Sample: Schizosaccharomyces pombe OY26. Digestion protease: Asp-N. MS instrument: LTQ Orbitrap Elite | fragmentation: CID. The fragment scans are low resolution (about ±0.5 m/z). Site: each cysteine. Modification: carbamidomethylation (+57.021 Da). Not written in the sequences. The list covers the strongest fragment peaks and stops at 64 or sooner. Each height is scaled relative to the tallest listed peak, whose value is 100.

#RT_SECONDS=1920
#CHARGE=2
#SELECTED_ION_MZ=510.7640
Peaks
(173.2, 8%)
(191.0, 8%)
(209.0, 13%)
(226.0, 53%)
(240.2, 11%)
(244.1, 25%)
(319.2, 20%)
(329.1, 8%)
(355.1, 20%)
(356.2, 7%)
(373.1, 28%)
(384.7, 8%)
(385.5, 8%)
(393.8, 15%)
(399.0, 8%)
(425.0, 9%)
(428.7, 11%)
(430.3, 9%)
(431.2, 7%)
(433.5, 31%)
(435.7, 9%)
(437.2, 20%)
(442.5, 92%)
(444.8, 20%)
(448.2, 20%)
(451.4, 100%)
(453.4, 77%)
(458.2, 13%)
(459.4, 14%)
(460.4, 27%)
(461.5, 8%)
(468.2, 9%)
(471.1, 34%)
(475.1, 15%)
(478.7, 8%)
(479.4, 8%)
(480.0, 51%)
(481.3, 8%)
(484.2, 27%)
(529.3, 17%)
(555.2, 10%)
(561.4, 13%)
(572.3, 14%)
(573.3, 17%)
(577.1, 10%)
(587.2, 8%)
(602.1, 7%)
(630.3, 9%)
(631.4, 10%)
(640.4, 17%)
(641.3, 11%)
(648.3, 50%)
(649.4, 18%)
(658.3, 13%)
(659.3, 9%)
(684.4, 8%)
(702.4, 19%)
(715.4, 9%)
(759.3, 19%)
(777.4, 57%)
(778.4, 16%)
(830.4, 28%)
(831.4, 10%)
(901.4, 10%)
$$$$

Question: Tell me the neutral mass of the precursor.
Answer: Taking the proton mass 1.00728 off the m/z and then multiplying by 2 gives 1019.513 Da.

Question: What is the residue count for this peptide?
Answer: It contains 9 residues.

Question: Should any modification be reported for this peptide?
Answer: Negative.

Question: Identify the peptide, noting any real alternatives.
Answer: DKESLEKAT, 0.99

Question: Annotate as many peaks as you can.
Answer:
b8++	451.4
y8++	453.4
y7	777.4
y6	648.3
b7	830.4
b3	373.1
b2	244.1
y4	448.2
b3-H2O	355.1
y3	319.2
y7-H2O	759.3
b6	702.4
y6 13C	649.4
b5	573.3
y7 13C	778.4
y5	561.4
b8	901.4
b5-H2O	555.2
b7 13C	831.4
y6-NH3	631.4
y6-H2O	630.3
b6-H2O	684.4
y2-H2O	173.2
y2	191.0